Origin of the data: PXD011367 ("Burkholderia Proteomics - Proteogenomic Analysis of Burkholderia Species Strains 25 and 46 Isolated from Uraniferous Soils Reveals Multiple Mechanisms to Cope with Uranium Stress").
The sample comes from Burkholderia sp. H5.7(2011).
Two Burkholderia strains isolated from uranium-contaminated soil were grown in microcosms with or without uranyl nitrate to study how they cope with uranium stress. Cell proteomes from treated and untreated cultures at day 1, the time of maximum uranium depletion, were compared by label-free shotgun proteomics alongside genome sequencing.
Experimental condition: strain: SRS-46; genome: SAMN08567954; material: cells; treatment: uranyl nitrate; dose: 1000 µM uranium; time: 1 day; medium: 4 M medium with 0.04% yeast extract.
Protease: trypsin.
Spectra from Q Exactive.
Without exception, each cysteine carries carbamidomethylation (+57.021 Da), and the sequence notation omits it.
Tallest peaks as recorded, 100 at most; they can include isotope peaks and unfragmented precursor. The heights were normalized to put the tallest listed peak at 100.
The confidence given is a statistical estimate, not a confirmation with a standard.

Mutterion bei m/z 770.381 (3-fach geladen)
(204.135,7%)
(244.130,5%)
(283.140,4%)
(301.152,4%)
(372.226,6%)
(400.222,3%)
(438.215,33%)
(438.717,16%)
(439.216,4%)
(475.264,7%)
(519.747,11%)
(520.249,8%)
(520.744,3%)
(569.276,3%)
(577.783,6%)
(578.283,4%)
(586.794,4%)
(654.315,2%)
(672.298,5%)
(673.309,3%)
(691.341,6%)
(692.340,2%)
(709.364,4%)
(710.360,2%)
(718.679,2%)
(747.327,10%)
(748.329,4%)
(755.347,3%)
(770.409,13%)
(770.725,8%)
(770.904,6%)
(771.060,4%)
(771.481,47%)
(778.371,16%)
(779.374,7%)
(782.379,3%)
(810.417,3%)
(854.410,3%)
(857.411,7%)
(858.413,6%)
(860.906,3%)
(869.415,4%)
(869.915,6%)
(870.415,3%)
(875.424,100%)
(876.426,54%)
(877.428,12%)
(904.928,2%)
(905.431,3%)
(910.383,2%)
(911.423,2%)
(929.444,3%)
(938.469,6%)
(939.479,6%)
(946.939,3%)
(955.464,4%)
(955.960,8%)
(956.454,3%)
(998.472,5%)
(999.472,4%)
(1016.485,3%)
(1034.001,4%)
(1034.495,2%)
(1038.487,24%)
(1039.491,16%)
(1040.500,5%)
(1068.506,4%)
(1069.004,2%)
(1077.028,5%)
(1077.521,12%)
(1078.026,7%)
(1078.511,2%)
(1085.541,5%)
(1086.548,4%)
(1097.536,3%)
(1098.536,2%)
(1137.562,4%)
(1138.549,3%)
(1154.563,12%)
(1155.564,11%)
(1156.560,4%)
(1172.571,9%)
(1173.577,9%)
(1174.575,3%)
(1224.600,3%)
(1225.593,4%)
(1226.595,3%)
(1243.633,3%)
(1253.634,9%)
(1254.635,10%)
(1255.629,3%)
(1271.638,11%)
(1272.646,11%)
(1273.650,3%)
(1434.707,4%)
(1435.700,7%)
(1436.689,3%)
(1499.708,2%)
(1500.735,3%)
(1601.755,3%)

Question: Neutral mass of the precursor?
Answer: The calculation (m/z − 1.00728) × 3 returns 2308.121 Da.

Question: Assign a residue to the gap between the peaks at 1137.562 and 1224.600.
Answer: Difference 87.038, in line with serine (S) (residue mass 87.032).

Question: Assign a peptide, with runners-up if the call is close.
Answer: GVSGVTAHTGAFSVYPSTDRDGK
Certainty: firm, 99%

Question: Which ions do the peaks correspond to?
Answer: 204.135: y2, 244.130: b3, 283.140: b4-H2O, 301.152: b4, 372.226: a5, 400.222: b5, 438.215: y8²⁺, 438.717: y8²⁺ M+1, 439.216: y8²⁺ M+2, 475.264: y4, 519.747: y9²⁺, 520.249: y9²⁺ M+1, 569.276: y10²⁺, 577.783: b13-H2O²⁺, 578.283: b13-H2O²⁺ M+1, 586.794: b13²⁺, 672.298: internal PSTDRD, 691.341: y6, 692.340: y6 M+1, 709.364: b8, 778.371: y7, 779.374: y7 M+1, 810.417: b9, 857.411: y8-H2O, 858.413: y8-H2O M+1, 860.906: y16-NH3²⁺, 869.415: y16²⁺, 869.915: y16²⁺ M+1, 870.415: y16²⁺ M+2, 875.424: y8, 876.426: y8 M+1, 877.428: y8 M+2, 904.928: y17²⁺, 905.431: y17²⁺ M+1, 938.469: b11, 939.479: b11 M+1, 946.939: y18-NH3²⁺, 955.464: y18²⁺, 955.960: y18²⁺ M+1, 956.454: y18²⁺ M+2, 1038.487: y9, 1039.491: y9 M+1, 1040.500: y9 M+2, 1068.506: y21-NH3²⁺, 1069.004: y21-NH3²⁺ M+1, 1077.028: y21²⁺, 1077.521: y21²⁺ M+1, 1078.026: y21²⁺ M+2, 1085.541: b12, 1086.548: b12 M+1, 1137.562: y10, 1154.563: b13-H2O, 1155.564: b13-H2O M+1, 1156.560: b13-H2O M+2, 1172.571: b13, 1173.577: b13 M+1, 1174.575: b13 M+2, 1224.600: y11, 1225.593: y11 M+1, 1226.595: y11 M+2, 1253.634: b14-H2O, 1254.635: b14-H2O M+1, 1255.629: b14-H2O M+2, 1271.638: b14, 1272.646: b14 M+1, 1273.650: b14 M+2, 1434.707: b15, 1435.700: b15 M+1, 1499.708: y14

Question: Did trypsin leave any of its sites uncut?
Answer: It contains 1, located after R20.